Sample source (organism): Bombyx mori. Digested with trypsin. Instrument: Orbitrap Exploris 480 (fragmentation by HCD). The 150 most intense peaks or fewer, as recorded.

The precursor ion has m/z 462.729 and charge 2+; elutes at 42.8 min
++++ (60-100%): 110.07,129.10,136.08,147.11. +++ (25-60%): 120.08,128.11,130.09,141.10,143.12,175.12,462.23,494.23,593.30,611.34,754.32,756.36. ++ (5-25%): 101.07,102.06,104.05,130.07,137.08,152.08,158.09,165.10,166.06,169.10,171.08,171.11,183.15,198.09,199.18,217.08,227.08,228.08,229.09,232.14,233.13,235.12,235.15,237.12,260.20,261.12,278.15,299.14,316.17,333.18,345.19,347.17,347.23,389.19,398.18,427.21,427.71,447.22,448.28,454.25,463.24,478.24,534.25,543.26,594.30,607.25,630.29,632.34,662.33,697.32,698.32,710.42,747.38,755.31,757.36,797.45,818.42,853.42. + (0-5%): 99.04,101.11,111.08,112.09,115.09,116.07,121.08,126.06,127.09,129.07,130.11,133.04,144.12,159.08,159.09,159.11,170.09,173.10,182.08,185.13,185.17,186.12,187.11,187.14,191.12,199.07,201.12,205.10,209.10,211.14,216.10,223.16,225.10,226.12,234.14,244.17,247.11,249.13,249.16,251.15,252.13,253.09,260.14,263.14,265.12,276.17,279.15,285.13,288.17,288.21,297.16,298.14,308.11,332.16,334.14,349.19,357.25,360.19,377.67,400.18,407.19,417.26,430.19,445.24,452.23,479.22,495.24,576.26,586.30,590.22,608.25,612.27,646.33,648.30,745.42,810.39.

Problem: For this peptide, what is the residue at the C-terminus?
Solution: Residue: lysine (K).

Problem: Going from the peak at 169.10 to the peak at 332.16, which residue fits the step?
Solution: Spacing 163.06 -> tyrosine (Y), residue mass 163.06.

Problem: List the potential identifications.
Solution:
1. APYVSEMK, probability 0.99

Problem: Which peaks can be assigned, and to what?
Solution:
- 101.11: Imm-K
- 102.06: Imm-E
- 104.05: Imm-M
- 129.10: y1-H2O
- 130.09: y1-NH3
- 130.11: y1-H2O iso1
- 136.08: Imm-Y
- 137.08: Imm-Y iso1
- 141.10: a2
- 147.11: y1
- 169.10: b2
- 260.14: y2-H2O
- 278.15: y2
- 297.16: y5²⁺
- 332.16: b3
- 360.19: int. PYV
- 389.19: y3-H2O
- 407.19: y3
- 427.21: y7²⁺
- 427.71: y7²⁺ iso1
- 447.22: int. PYVS
- 479.22: int. YVSE
- 494.23: y4
- 495.24: y4 iso1
- 593.30: y5
- 594.30: y5 iso1
- 756.36: y6
- 757.36: y6 iso1
- 853.42: y7
Probably mixed in: QSVYTSLK, 2+, precursor 463.25. Ions: b2 216.10, y2 260.20, y3 347.23, y4 448.28, y5 611.34, y6 710.42